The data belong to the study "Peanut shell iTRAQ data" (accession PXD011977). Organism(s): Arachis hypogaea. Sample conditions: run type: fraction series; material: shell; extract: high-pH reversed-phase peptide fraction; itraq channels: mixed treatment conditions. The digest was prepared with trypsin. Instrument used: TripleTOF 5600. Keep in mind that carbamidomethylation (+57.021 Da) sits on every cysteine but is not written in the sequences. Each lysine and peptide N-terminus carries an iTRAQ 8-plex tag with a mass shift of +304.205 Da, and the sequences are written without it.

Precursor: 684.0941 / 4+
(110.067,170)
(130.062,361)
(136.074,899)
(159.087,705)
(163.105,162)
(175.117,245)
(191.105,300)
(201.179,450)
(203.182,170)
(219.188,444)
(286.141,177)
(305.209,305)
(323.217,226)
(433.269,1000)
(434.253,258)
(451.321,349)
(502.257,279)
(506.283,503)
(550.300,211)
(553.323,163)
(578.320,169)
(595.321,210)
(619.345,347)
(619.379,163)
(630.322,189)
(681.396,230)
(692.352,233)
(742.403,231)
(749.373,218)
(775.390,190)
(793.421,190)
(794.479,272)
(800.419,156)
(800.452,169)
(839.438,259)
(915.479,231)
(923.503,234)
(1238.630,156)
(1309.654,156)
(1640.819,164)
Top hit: QWYGGSDNLVADEAELQLHQR 0.90
Formula: C112[13C]7H181N34[15N]O39
Theoretical neutral mass: 2732.3461 Da
Explained intensity: 31%
Bond coverage: 8 of 20
Precursor neutral mass: 2732.347 Da
Order not fixed by the main ion series: Y3-G4, G5-V10, D12-A14, E15-Q17, L18-Q20
Ion assignments:
* 175.12 = y_1
* 553.32 = y_4
* 923.50 = y_7
* 1238.63 = y_10
* 1309.65 = y_11
* 433.27 = b_1
* 619.35 = b_2
* 839.44 = b_4
* 286.14 = int(VAD)
* 136.07 = imm(Y)